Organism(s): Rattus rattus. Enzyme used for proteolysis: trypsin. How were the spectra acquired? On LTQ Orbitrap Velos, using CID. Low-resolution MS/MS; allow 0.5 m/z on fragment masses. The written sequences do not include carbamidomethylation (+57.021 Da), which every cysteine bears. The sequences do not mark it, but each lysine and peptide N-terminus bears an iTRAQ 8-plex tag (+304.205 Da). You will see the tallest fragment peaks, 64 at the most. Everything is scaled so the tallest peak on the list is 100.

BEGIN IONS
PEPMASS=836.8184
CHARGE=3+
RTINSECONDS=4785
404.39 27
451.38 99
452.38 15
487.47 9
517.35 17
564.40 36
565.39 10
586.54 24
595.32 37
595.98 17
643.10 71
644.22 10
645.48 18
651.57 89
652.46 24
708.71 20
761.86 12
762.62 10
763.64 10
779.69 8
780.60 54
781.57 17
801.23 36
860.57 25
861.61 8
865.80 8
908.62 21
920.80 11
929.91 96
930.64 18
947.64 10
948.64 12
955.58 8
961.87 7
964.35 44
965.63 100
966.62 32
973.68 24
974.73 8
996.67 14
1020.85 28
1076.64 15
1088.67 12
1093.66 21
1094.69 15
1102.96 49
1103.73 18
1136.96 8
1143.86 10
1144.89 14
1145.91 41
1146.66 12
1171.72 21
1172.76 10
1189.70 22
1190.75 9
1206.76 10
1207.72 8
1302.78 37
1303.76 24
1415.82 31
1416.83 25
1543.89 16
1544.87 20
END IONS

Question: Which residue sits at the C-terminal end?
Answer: K, that is, lysine.

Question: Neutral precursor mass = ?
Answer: 2507.433 Da, i.e. (m/z − 1.00728) × 3.

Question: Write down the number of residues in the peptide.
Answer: 17 amino acid residues.

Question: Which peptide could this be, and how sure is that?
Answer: VLQSQLDTLLQGQESIK, probability 0.99

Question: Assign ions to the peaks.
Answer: 451.38 = y1, 564.40 = y2, 651.57 = y3, 780.60 = y4, 908.62 = y5, 965.63 = y6, 1093.66 = y7, 1206.76 = y8, 996.67 = y15++, 404.39 = b1, 517.35 = b2, 645.48 = b3, 860.57 = b5, 973.68 = b6, 487.47 = b6++, 1088.67 = b7, 1189.70 = b8, 595.32 = b8++, 1302.78 = b9, 1415.82 = b10, 708.71 = b10++, 1543.89 = b11, 801.23 = b12++, 929.91 = b14++, 947.64 = y6-H2O, 948.64 = y6-NH3, 1076.64 = y7-NH3, 955.58 = b6-H2O, 1171.72 = b8-H2O, 586.54 = b8-H2O++, 643.10 = b9-H2O++, 920.80 = b14-H2O++, 964.35 = b15-H2O++, 1020.85 = b16-H2O++, 452.38 = y1 isotope, 565.39 = y2 isotope, 652.46 = y3 isotope, 781.57 = y4 isotope, 861.61 = b5 isotope, 966.62 = y6 isotope, 974.73 = b6 isotope, 1094.69 = y7 isotope, 1172.76 = b8-H2O isotope, 1190.75 = b8 isotope, 1207.72 = y8 isotope, 1303.76 = b9 isotope, 1416.83 = b10 isotope

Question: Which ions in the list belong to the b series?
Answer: b1, b2, b3, b5, b6, b7, b8, b9, b10, b11, b12 and b14.

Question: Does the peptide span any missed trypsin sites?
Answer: Missed cleavages: none.

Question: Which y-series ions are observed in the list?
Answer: y1, y2, y3, y4, y5, y6, y7, y8 and y15.